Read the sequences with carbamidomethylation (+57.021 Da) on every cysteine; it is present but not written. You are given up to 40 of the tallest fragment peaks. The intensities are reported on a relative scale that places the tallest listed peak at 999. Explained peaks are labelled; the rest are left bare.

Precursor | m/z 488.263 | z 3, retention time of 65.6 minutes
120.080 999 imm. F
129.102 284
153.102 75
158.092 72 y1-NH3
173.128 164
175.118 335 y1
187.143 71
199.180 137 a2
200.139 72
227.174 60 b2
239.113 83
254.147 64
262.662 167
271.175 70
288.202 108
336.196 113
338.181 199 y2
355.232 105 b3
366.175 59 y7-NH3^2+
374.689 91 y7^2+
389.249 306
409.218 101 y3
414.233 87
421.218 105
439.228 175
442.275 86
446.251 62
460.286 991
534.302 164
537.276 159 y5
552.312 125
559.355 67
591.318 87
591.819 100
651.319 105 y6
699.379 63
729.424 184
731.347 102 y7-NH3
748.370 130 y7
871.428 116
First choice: ILQVFNPNGAAYR [confident, 99%]
Modifications: none
Elemental formula: C67H103N19O18
Observed mass: 1461.767 Da
Order not shown by the fragments: V4-N6, G9-A10

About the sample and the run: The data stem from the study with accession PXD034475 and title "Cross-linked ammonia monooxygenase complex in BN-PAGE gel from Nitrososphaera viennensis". The sample analysed here came from Nitrososphaera viennensis EN76. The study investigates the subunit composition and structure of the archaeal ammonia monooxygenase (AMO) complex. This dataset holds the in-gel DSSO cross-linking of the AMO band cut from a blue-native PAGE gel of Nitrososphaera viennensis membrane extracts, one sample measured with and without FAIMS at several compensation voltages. Recorded for this sample: strain: EN76; material: membrane protein complex (ammonia monooxygenase band); treatment: DSSO cross-linking; medium: freshwater medium with ammonium chloride and pyruvate, continuous culture; extract: DDM membrane extract, BN-PAGE band 7. Cleaved with trypsin. Fragmentation by HCD; spectra measured on Q Exactive HF.